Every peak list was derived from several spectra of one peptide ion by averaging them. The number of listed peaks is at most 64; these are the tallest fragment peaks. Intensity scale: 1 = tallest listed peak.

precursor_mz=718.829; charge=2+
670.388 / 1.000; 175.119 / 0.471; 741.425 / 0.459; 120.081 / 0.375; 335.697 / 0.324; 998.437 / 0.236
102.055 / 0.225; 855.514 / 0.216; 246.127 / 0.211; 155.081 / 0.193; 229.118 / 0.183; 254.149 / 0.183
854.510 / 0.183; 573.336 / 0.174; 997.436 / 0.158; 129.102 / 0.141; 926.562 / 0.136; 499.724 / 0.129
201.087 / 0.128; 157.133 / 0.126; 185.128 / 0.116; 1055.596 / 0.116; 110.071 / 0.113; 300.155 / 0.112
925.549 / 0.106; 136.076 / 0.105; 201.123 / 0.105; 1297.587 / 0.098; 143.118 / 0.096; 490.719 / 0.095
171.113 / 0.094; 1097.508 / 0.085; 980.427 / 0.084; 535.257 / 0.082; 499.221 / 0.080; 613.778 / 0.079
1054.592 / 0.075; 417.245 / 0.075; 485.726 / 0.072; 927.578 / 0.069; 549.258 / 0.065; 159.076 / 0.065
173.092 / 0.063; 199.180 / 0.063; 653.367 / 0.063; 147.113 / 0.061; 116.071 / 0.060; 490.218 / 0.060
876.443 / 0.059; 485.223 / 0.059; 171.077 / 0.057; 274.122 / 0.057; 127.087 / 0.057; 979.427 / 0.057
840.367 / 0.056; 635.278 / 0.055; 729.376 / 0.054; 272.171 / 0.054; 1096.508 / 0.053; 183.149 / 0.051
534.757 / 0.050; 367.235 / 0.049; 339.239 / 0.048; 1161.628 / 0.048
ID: STEDQFFMYLR
Confidence: 0.90
Molecular formula: C65H93N15O20S; Monoisotopic mass: 1435.6442 Da; Explained intensity: 16%; Bond coverage: 3 of 10; Protein match: Deoxyguanosinetriphosphate triphosphohydrolase (dgt, P15723); Location: 327-337; Species: Escherichia coli; Residues whose order the peaks leave open: S1-Q5, F7-L10
Fragment annotation: immonium E = 102.055, immonium F = 120.081, immonium Y = 136.076, b2-H2O = 171.077, y1 = 175.119, y5 = 729.376, y6 = 876.443

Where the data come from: Sample origin: Escherichia coli. Tandem mass spectra were obtained by HCD.